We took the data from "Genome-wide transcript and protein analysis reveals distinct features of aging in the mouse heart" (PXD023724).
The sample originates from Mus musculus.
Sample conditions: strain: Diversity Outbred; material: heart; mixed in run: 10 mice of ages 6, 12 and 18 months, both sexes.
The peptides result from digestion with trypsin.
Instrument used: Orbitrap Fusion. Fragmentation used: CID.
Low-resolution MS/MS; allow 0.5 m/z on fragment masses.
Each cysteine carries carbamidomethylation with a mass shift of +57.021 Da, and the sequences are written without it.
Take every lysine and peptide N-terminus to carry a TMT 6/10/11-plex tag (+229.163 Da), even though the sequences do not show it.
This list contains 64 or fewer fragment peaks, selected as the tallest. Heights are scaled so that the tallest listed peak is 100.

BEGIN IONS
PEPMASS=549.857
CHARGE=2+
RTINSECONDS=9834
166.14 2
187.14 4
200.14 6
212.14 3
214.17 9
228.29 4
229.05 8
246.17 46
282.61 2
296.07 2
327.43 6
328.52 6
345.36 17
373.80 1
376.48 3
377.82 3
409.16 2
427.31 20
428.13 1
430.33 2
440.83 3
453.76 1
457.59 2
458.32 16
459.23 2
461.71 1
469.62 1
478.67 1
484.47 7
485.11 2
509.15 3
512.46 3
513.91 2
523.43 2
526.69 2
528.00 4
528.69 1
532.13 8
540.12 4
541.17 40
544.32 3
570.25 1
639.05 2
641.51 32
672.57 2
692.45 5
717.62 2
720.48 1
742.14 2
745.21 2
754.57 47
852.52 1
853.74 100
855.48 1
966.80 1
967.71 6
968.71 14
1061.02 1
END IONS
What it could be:
1) VQAILVNI, probability 99%
Formula: C48[13C]4H92N11[15N]O13; Calculated mass: 1097.7011 Da; Explained intensity: 65%; Cleavages seen: 4 of 7; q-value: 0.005; Protein match: Succinate--CoA ligase [ADP-forming] subunit beta, mitochondrial (Sucla2, Q9Z2I9); Protein positions: 370-377; Observed mass: 1097.699 Da; Specificity: one end was not made by the enzyme
Identified fragments:
mz,ion
246.17,y2
345.36,y3
458.32,y4
641.51,b4
754.57,b5
853.74,b6
967.71,b7
228.29,y2-H2O
541.17,p-H2O++
459.23,y4 isotope